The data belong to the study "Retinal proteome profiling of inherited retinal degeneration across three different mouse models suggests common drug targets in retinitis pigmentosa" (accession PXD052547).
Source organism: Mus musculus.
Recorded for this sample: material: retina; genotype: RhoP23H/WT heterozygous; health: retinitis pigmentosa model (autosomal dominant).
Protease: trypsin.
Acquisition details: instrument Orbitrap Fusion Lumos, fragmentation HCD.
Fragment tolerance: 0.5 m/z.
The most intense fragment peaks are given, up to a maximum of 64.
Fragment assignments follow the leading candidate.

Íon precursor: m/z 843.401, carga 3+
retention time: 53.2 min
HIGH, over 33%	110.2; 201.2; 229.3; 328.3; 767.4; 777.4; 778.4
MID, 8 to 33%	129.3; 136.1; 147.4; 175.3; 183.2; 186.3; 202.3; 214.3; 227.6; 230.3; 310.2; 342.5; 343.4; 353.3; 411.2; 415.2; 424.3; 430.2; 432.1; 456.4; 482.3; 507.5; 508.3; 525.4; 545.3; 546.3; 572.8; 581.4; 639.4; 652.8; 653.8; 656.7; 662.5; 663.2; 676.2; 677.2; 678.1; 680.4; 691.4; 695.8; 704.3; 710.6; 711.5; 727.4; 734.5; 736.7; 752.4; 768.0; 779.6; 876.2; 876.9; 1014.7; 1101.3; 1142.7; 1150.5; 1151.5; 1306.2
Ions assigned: imm H (110.2) | imm Y (136.1) | y1 (175.3) | a2 (201.2) | b2 (229.3) | b3-H2O (310.2) | b3 (328.3) | y3-NH3 (415.2) | y3 (432.1) | b5 (456.4) | y8++ (507.5) | y4 (545.3) | y16+++ or b7-H2O (662.5) | y5 (676.2) | b7 (680.4) | y18+++ or y11++ (710.6) | y20+++ (767.4) | y6 (777.4) | b16++ (876.2) | y9 (1142.7) | y20++ (1150.5)
Ranking:
#1 EVVAGSHELGQDYEHVTMLQER as its M+1 isotope (40%)
#2 EVVAGSHELGQDYEHVTMLQ[Deamidated]ER (20%)
#3 EVVAGSHELGQ[Deamidated]DYEHVTMLQER (15%)